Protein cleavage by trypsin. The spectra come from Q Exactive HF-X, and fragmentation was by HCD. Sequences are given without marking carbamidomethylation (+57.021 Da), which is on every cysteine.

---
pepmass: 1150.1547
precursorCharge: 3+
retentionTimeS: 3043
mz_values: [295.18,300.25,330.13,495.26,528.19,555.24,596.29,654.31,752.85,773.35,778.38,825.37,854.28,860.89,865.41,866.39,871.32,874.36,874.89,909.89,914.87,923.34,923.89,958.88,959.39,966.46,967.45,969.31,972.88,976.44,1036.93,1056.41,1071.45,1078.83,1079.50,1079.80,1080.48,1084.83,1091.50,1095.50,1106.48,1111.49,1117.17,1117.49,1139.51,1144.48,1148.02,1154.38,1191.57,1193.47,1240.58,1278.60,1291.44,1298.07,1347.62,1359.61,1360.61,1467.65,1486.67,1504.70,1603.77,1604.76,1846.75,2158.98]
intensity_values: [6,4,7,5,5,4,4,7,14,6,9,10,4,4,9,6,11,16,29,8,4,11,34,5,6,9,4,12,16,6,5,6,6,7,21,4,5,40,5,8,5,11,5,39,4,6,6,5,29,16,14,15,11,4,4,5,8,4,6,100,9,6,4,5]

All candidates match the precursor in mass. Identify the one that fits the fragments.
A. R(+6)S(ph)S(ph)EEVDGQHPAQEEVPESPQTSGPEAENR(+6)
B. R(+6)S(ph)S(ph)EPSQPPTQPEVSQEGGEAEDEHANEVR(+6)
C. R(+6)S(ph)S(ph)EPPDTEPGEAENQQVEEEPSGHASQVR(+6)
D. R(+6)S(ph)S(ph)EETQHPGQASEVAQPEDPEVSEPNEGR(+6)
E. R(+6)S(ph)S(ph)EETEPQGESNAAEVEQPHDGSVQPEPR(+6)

It is A, R(+6)S(ph)S(ph)EEVDGQHPAQEEVPESPQTSGPEAENR(+6).

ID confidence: 99%
Peak labels:
- 295.18: y2
- 495.26: y4
- 778.38: y7
- 865.41: y8
- 966.46: y9
- 1191.57: y11
- 596.29: y11²⁺
- 1278.60: y12
- 1504.70: y14
- 752.85: y14²⁺
- 1603.77: y15
- 1079.50: y20²⁺
- 1148.02: y21²⁺
- 1240.58: y23²⁺
- 1298.07: y24²⁺
- 1347.62: y25²⁺
- 330.13: b2
- 854.28: b6
- 969.31: b7
- 1154.38: b9
- 1291.44: b10
- 923.34: b15²⁺
- 972.88: b16²⁺
- 1486.67: y14-H2O
- 1139.51: y21-NH3²⁺
- 1467.65: y27-H2O²⁺
- 528.19: b4-H3PO4
- 871.32: b7-H3PO4
- 1056.41: b9-H3PO4
- 1193.47: b10-H3PO4
- 874.36: b15-H3PO4²⁺
- 1846.75: b16-H3PO4
- 923.89: b16-H3PO4²⁺
- 1036.93: b18-H3PO4²⁺
- 1117.49: precursor-H3PO4³⁺
- 1144.48: precursor-NH3³⁺
- 555.24: int. PAQEE
- 654.31: int. PAQEEV